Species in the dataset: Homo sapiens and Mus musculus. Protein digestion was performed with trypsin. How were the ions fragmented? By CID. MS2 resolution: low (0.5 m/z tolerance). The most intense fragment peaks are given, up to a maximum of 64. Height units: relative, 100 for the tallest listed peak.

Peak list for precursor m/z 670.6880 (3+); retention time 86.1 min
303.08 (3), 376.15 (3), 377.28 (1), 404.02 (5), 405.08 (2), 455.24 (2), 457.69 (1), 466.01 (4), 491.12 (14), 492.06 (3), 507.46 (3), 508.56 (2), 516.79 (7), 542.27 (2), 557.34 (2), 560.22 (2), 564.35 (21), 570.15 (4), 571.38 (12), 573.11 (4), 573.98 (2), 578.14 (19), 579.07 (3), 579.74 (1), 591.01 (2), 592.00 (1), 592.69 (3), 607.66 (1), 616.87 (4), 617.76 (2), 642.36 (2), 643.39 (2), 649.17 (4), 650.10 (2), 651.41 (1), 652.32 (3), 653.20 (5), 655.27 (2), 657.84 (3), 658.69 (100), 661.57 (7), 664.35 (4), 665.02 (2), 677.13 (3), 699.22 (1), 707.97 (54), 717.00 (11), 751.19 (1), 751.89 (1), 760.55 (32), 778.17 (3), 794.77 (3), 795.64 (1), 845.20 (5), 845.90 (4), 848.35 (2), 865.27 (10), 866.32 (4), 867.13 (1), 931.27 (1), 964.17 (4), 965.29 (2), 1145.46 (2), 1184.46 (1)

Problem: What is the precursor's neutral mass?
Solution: From (m/z − 1.00728) × 3 we get 2009.042 Da.

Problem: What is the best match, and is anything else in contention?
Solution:
#1 (tmt)-LMGSAGNATISTVSSTQR [99%]

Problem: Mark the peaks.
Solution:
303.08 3 y2
376.15 3 unknown
377.28 1 unknown
404.02 5 y3
405.08 2 y3 13C
455.24 2 unknown
457.69 1 unknown
466.01 4 unknown
491.12 14 y4
492.06 3 y4 13C
507.46 3 unknown
508.56 2 unknown
516.79 7 b9(2+)
542.27 2 unknown
557.34 2 unknown
560.22 2 unknown
564.35 21 b10-18(2+)
570.15 4 unknown
571.38 12 unknown
573.11 4 b10(2+)
573.98 2 unknown
578.14 19 y5
579.07 3 y5 13C
579.74 1 unknown
591.01 2 unknown
592.00 1 unknown
592.69 3 unknown
607.66 1 unknown
616.87 4 b11(2+)
617.76 2 unknown
642.36 2 unknown
643.39 2 unknown
649.17 4 unknown
650.10 2 unknown
651.41 1 unknown
652.32 3 unknown
653.20 5 unknown
655.27 2 unknown
657.84 3 unknown
658.69 100 b12-18(2+)
661.57 7 unknown
664.35 4 unknown
665.02 2 unknown
677.13 3 y6
699.22 1 unknown
707.97 54 b13-18(2+)
717.00 11 b13(2+)
751.19 1 unknown
751.89 1 unknown
760.55 32 b14(2+)
778.17 3 y7
794.77 3 b15-18(2+)
795.64 1 unknown
845.20 5 unknown
845.90 4 unknown
848.35 2 unknown
865.27 10 y8
866.32 4 y8 13C
867.13 1 unknown
931.27 1 unknown
964.17 4 unknown
965.29 2 unknown
1145.46 2 b10
1184.46 1 unknown

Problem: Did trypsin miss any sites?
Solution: Zero missed sites.

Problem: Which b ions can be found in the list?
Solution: b9, b10, b11, b13 and b14.

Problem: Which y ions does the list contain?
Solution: y2, y3, y4, y5, y6, y7 and y8.